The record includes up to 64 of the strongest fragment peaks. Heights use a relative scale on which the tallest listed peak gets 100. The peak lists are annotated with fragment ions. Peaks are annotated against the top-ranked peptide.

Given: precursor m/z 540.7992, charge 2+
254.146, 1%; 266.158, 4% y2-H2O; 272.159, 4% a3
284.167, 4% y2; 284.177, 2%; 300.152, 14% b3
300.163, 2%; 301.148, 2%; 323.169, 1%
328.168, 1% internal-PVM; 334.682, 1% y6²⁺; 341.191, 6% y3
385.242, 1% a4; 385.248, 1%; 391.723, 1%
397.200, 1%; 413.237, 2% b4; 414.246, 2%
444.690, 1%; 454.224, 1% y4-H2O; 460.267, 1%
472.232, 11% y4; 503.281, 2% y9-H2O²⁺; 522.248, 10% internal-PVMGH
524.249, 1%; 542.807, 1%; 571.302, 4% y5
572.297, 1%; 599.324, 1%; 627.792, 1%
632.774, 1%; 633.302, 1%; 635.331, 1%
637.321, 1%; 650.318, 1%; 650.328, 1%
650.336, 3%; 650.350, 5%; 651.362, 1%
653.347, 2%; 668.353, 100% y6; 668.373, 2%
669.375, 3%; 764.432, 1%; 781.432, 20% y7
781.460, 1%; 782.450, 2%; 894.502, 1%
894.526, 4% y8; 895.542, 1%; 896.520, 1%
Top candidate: GEIIPVMGHK
Match confidence: 70%
Competing matches: GELIPVMGHK (30%)
Leucine and isoleucine cannot be told apart here.

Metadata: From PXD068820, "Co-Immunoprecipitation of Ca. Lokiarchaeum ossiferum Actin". The sample was prepared from Candidatus Lokiarchaeum ossiferum. Conditions of this sample: material: formaldehyde-crosslinked cell lysate; treatment: anti-Lokiactin antibody pull-down; extract: immunoprecipitation, on-bead digest. Peptides were generated by digestion with trypsin. The mass spectrometer was timsTOF HT.